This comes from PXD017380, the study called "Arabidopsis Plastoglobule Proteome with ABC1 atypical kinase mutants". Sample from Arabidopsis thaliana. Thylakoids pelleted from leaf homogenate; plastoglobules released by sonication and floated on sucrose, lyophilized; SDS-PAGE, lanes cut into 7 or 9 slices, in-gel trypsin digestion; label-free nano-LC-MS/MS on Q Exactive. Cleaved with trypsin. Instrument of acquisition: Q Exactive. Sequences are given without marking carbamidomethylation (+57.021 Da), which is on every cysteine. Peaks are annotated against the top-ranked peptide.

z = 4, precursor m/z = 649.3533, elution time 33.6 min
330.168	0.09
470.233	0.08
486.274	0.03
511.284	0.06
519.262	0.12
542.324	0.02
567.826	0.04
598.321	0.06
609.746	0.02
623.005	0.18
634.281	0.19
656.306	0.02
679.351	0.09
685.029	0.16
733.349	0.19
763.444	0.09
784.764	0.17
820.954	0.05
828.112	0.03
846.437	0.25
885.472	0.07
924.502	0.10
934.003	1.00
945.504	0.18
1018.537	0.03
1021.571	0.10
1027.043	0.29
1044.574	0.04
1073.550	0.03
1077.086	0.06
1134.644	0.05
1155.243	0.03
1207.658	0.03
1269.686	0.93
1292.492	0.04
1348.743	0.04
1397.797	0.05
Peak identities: {"b3": 330.17, "internal SLVW": 486.27, "y4": 519.26, "b5": 542.32, "internal PEDKK": 598.32, "y16^3+": 623.01, "y5": 634.28, "y17^3+": 685.03, "y6": 733.35, "y13^2+": 763.44, "y20^3+": 784.76, "y14^2+": 820.95, "y7": 846.44, "y15^2+": 885.47, "y16^2+": 934.00, "y8": 945.50, "y17-NH3^2+": 1018.54, "y17^2+": 1027.04, "y9": 1044.57, "y11": 1269.69, "y12": 1397.80}
Putative peptide: LESLVWPEDKKPQVVLVDQSER 99%
Mods: none; Elemental formula: C116H188N30O37; Cleavages seen: 15 of 21; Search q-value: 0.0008